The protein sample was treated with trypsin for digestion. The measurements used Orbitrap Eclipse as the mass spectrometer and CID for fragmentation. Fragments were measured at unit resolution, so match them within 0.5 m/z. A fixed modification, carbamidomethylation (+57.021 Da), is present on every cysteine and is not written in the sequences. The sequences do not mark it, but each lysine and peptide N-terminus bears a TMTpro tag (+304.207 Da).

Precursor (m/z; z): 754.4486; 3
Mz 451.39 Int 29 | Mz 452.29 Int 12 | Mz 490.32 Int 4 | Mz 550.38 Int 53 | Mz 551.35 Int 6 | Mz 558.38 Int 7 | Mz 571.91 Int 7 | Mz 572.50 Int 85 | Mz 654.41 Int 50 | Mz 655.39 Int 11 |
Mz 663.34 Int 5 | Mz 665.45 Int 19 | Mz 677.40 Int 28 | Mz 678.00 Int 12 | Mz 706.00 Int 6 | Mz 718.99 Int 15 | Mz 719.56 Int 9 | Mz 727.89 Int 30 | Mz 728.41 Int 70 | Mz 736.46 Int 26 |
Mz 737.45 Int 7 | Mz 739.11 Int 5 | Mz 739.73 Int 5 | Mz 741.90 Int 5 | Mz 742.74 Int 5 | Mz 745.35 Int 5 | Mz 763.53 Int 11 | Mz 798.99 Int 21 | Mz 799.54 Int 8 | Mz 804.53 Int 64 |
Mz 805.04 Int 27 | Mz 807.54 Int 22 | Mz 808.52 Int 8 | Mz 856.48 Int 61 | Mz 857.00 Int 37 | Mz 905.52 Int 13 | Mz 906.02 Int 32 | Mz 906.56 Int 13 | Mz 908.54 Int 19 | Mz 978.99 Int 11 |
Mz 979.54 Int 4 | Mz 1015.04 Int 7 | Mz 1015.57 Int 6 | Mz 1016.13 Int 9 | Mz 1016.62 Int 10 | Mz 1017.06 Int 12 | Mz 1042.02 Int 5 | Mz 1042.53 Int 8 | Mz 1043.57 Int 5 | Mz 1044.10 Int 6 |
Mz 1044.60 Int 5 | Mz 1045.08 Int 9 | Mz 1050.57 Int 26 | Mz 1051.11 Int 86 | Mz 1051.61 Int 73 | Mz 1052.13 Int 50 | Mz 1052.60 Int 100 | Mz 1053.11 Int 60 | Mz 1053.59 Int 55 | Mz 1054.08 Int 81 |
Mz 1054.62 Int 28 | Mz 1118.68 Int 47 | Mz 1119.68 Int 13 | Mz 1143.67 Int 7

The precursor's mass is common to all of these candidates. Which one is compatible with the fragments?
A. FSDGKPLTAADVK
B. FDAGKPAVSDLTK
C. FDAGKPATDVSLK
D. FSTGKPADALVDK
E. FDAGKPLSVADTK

Answer: A (FSDGKPLTAADVK).

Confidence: 0.99
Interpreted peaks: 572.50: b5²⁺, 728.41: b8²⁺, 804.53: y10²⁺, 856.48: b11²⁺, 550.38: y2, 654.41: b3, 1118.68: y8, 451.39: y1, 677.40: b7²⁺, 736.46: y4, 807.54: y5, 798.99: b10²⁺, 665.45: y3, 908.54: y6, 718.99: b8-H2O²⁺, 1119.68: y8 iso1, 905.52: y12²⁺, 763.53: b9²⁺, 655.39: b3 iso1, 808.52: y5 iso1, 737.45: y4 iso1, 1143.67: b5, 551.35: y2 iso1